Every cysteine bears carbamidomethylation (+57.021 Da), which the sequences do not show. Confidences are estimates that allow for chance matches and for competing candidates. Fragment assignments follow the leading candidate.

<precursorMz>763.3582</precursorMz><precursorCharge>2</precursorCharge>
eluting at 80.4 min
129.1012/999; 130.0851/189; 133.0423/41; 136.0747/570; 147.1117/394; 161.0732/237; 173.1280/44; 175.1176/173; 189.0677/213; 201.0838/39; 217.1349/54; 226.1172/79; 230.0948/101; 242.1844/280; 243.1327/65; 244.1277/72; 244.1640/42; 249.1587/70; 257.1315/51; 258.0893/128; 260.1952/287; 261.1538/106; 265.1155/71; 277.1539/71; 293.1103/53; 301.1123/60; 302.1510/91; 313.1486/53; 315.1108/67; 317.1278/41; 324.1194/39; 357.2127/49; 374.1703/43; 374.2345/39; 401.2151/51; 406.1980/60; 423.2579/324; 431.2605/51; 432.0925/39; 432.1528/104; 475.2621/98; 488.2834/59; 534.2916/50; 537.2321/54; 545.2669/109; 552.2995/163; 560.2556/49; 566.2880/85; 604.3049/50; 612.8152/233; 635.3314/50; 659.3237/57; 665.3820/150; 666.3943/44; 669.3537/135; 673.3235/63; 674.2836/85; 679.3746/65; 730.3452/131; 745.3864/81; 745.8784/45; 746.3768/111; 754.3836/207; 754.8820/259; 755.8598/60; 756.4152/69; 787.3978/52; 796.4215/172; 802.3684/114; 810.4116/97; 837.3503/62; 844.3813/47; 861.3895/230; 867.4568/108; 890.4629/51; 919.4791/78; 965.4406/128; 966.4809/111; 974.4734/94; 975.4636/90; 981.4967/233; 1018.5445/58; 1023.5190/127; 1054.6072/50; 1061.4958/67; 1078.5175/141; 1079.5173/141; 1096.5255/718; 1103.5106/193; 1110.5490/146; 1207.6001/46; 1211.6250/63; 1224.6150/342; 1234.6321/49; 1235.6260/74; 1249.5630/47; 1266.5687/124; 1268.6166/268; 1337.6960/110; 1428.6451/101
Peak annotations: 136.0747 -> imm(Y) | 1268.6166 -> y12 | 175.1176 -> y1 | 1110.5490 -> y10 | 258.0893 -> b2 | 1023.5190 -> y9 | 230.0948 -> a2 | 1428.6451 -> y13 | 810.4116 -> y6 | 566.2880 -> y4 | 315.1108 -> b3 | 679.3746 -> y5 | 133.0423 -> imm(C(cam))
Matches: {"PCGTSGGVMIYIDR": "98%"}
Modified residues: only the fixed ones; Formula: C64H104N18O21S2; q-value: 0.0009; Measured neutral mass: 1524.702 Da; Stretches of unproven order: G6-V8, Y11-D13

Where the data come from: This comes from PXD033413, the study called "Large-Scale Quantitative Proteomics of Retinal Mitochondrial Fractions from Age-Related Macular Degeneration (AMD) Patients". The sample was prepared from Homo sapiens. Conditions of this sample: material: retinal pigment epithelium, organelle-enriched fraction; clinical group: early AMD (Minnesota Grading System stage 2). Cleaved with trypsin. Analysis was carried out on Orbitrap Fusion Lumos.